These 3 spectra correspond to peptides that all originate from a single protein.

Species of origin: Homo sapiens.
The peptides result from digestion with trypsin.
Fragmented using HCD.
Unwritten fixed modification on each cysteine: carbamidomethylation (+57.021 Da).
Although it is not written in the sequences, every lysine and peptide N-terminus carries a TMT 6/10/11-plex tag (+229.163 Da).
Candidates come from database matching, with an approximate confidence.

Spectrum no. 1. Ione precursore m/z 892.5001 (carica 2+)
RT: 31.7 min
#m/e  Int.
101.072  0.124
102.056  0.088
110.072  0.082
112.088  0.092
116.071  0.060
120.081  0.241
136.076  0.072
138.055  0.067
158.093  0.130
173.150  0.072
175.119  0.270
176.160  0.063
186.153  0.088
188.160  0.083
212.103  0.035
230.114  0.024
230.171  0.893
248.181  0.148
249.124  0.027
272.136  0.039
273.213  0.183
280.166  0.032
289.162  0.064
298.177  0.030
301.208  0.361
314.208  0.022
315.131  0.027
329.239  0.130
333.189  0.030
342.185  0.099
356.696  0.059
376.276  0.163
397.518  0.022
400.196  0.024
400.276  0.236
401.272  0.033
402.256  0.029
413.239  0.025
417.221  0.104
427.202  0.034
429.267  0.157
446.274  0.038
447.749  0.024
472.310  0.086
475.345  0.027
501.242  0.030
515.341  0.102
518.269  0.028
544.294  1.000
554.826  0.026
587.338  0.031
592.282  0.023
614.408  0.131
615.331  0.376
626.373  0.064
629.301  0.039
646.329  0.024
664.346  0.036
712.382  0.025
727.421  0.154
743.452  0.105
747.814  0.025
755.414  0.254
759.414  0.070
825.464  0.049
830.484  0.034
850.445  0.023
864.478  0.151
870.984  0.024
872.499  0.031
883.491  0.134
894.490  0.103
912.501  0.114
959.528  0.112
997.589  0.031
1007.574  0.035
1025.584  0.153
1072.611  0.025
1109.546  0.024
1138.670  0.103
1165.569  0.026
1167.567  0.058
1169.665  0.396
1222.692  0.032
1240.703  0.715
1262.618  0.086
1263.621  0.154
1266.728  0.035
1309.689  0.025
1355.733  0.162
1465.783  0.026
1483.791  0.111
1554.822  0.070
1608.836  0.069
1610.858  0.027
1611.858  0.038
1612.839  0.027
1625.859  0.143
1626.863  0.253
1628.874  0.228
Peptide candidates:
1. AQDAPLSLLQTQGGR 99%
Ion assignments: y1 at 175.12 | y3 at 289.16 | y4 at 417.22 | y5 at 518.27 | y6 at 646.33 | y7 at 759.41 | y8 at 872.50 | y9 at 959.53 | y10 at 1072.61 | y11 at 1169.67 | y12 at 1240.70 | y13 at 1355.73 | y14 at 1483.79 | b1 at 301.21 | b2 at 429.27 | b3 at 544.29 | b4 at 615.33 | b5 at 712.38 | b6 at 825.46 | b7 at 912.50 | b8 at 1025.58 | b9 at 1138.67 | b10 at 1266.73 | y1-NH3 at 158.09 | y3-NH3 at 272.14 | y4-NH3 at 400.20 | y5-NH3 at 501.24 | y6-NH3 at 629.30 | y12-H2O at 1222.69 | y14-H2O at 1465.78 | b7-H2O at 894.49 | b8-H2O at 1007.57 | a1 at 273.21 | a2 at 401.27 | a4 at 587.34 | a8 at 997.59 | p-H2O²⁺ at 883.49 | internal QT-H2O at 212.10 | internal QT at 230.11 | internal PLS-H2O at 280.17 | internal PLS at 298.18 | internal LSL at 314.21 | internal QDA at 315.13 | imm(Q) at 101.07 | imm(R-NH3) at 112.09 | intact tag at 230.17

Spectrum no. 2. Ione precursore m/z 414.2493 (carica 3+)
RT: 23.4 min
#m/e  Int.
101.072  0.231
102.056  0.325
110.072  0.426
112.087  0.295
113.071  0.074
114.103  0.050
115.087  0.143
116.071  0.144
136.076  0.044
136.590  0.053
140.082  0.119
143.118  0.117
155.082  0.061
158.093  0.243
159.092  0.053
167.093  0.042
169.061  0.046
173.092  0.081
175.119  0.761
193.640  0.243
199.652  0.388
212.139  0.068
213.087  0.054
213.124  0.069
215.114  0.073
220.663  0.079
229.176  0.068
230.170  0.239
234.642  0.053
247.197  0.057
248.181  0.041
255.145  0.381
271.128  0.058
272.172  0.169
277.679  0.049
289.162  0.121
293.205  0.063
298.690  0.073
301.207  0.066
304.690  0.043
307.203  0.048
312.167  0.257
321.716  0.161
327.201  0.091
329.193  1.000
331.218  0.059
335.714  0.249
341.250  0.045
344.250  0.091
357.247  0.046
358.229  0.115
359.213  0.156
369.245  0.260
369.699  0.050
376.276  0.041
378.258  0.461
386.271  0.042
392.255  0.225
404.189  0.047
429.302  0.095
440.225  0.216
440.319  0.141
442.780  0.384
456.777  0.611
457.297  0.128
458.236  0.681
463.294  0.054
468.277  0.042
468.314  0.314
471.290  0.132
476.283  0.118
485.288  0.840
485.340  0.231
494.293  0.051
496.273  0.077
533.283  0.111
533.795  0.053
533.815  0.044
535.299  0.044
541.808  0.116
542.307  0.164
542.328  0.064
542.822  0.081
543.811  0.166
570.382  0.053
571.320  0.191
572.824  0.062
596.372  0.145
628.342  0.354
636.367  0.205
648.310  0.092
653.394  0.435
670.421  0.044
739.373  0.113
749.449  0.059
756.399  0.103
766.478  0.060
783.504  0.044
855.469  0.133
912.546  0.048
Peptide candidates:
1. RVQGLEGPR 99%
Ion assignments: y1 at 175.12 | y2 at 272.17 | y2²⁺ at 136.59 | y3 at 329.19 | y4 at 458.24 | y5 at 571.32 | y6 at 628.34 | y7 at 756.40 | y8 at 855.47 | b1 at 386.27 | b1²⁺ at 193.64 | b2 at 485.34 | b3²⁺ at 307.20 | b4 at 670.42 | b4²⁺ at 335.71 | b5 at 783.50 | b5²⁺ at 392.26 | b6 at 912.55 | b6²⁺ at 456.78 | b7²⁺ at 485.29 | b8²⁺ at 533.82 | y1-NH3 at 158.09 | y2-NH3 at 255.15 | y3-NH3 at 312.17 | y4-H2O at 440.23 | y7-NH3 at 739.37 | y7-H2O²⁺ at 369.70 | b2-NH3 at 468.31 | b3-NH3 at 596.37 | b3-NH3²⁺ at 298.69 | b4-NH3 at 653.39 | b4-NH3²⁺ at 327.20 | b5-NH3 at 766.48 | b7-H2O²⁺ at 476.28 | internal GP at 155.08 | imm(Q) at 101.07 | imm(E) at 102.06 | imm(R-NH3) at 112.09 | intact tag at 230.17

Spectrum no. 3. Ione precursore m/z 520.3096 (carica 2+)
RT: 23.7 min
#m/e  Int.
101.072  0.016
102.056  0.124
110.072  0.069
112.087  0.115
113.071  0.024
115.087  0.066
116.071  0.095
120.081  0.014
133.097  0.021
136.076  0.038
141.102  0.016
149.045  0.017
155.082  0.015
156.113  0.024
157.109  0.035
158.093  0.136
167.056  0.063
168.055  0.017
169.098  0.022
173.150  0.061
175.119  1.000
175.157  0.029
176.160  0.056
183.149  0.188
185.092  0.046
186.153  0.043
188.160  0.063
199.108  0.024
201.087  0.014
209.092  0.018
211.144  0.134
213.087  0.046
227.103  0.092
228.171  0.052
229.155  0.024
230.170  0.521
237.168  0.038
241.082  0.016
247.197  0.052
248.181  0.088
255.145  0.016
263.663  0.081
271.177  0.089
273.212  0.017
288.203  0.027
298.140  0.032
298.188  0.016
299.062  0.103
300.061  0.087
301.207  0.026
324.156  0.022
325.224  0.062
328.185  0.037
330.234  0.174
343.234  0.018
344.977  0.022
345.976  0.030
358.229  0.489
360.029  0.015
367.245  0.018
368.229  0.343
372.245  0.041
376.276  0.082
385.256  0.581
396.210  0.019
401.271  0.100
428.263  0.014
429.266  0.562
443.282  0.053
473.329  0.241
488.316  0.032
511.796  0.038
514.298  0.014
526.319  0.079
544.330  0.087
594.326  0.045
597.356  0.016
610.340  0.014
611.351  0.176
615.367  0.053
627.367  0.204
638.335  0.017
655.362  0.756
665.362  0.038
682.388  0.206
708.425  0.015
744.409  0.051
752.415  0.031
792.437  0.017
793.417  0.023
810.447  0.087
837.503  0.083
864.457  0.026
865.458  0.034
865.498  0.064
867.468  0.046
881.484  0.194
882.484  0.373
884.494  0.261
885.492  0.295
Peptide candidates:
1. QAPEPLR 99%
Ion assignments: y1 at 175.12 | y2 at 288.20 | y3 at 385.26 | y4 at 514.30 | y5 at 611.35 | y6 at 682.39 | b1 at 358.23 | b2 at 429.27 | b3 at 526.32 | b4 at 655.36 | b5 at 752.42 | b6 at 865.50 | y1-H2O at 157.11 | y1-NH3 at 158.09 | y2-NH3 at 271.18 | y3-H2O at 367.25 | y3-NH3 at 368.23 | y5-NH3 at 594.33 | y6-NH3 at 665.36 | b4-NH3 at 638.34 | a1 at 330.23 | a2 at 401.27 | a4 at 627.37 | a6 at 837.50 | p-NH3²⁺ at 511.80 | internal AP-CO at 141.10 | internal AP at 169.10 | internal PL-CO at 183.15 | internal PE-CO at 199.11 | internal PE-H2O at 209.09 | internal PL at 211.14 | internal PE at 227.10 | internal APE at 298.14 | internal PEP at 324.16 | imm(Q) at 101.07 | imm(E) at 102.06 | imm(R-NH3) at 112.09 | intact tag at 230.17

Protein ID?
Nestin (NES, P48681).